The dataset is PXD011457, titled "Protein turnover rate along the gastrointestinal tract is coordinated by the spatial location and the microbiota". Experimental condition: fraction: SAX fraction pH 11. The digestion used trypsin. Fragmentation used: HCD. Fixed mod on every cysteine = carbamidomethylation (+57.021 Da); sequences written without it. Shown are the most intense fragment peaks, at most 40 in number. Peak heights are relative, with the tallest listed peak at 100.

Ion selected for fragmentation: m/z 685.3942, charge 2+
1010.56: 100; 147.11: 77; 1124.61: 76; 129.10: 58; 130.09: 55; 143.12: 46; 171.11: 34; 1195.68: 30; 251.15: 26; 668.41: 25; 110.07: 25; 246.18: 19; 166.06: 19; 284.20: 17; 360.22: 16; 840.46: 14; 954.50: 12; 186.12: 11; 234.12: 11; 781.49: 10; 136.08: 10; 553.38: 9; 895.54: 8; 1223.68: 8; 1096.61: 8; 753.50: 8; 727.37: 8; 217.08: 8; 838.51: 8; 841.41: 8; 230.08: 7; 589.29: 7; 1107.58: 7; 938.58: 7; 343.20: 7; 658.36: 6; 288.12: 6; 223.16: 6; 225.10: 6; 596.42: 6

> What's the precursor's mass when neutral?
First m/z − 1.00728, then × 2: 1368.774 Da.

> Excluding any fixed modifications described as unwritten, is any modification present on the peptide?
No, there is none to report.

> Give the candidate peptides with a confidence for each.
{"AVILRDIGGDNVK": "99%"}

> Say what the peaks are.
m/z 129.10: y1-H2O
m/z 130.09: y1-NH3
m/z 143.12: a2
m/z 147.11: y1
m/z 171.11: b2
m/z 230.08: internal DN
m/z 246.18: y2
m/z 284.20: b3
m/z 343.20: y3-NH3
m/z 360.22: y3
m/z 553.38: b5
m/z 589.29: y6
m/z 668.41: b6
m/z 753.50: a7
m/z 781.49: b7
m/z 838.51: b8
m/z 895.54: b9
m/z 1010.56: b10
m/z 1096.61: a11
m/z 1107.58: b11-NH3
m/z 1124.61: b11
m/z 1195.68: a12
m/z 1223.68: b12